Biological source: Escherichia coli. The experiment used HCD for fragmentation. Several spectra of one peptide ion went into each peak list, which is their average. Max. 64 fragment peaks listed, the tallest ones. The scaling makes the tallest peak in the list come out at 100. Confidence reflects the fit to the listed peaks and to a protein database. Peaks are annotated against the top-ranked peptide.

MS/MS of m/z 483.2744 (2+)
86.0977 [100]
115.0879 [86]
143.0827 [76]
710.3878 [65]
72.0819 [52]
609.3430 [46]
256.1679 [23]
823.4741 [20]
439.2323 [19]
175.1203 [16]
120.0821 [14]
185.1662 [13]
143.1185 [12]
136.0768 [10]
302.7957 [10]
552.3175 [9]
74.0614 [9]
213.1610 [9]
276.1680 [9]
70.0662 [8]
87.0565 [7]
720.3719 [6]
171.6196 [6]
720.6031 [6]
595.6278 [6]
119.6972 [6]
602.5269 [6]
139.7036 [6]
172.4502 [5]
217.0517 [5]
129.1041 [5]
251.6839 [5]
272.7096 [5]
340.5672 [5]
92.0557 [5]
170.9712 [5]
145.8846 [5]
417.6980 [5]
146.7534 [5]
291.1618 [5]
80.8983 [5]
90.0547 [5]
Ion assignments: 72.0819 (immonium V), 74.0614 (immonium T), 86.0977 (immonium L/I), 115.0879 (a1), 136.0768 (immonium Y), 143.0827 (b1), 175.1203 (y1), 256.1679 (b2), 276.1680 (y2), 439.2323 (y3), 552.3175 (y4), 609.3430 (y5), 710.3878 (y6), 823.4741 (y7)
Match: (+43.01)-VLTGIYTR
Chance of being right: 99%
Competing matches: n/a
Modified residues: carbamylation on the N-terminus; Chemical formula: C43H72N12O13; From protein: Ribose import ATP-binding protein RbsA (rbsA, P04983); Position in protein: 49-56; Residues the ladder does not order: none